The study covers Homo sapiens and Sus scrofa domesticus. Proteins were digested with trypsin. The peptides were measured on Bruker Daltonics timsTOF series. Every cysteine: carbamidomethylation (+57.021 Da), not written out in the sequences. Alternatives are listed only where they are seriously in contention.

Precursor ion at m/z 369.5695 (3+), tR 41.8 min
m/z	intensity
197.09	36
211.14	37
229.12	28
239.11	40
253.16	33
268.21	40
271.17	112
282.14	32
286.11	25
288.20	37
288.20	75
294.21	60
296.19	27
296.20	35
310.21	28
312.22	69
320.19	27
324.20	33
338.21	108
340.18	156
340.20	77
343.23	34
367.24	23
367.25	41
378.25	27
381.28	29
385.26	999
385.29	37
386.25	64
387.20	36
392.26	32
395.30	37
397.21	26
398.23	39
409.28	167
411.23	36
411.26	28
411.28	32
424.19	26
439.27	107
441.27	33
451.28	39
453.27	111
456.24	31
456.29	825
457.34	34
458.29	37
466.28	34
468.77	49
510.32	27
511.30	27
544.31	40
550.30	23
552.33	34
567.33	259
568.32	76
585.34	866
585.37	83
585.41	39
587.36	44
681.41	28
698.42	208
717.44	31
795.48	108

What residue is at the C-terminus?
R (arginine).

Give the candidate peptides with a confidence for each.
VVLPIEAPIR, probability 99%

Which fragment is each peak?
m/z 271.17: y2-17
m/z 288.20: y2
m/z 294.21: b3-18
m/z 312.22: b3
m/z 340.18: int(PIE)
m/z 385.26: y3
m/z 398.23: y7^2+
m/z 409.28: b4
m/z 439.27: y4-17
m/z 453.27: int(LPIE)
m/z 456.29: y4
m/z 567.33: y5-18
m/z 585.34: y5
m/z 698.42: y6
m/z 795.48: y7

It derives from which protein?
Cytochrome c oxidase subunit 2 (MT-CO2, P00403, Homo sapiens), residues 142 to 151.

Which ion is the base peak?
mz=385.26; ion=y3; description=the last 3 residues (PIR), charge 1+

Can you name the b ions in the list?
b3 and b4.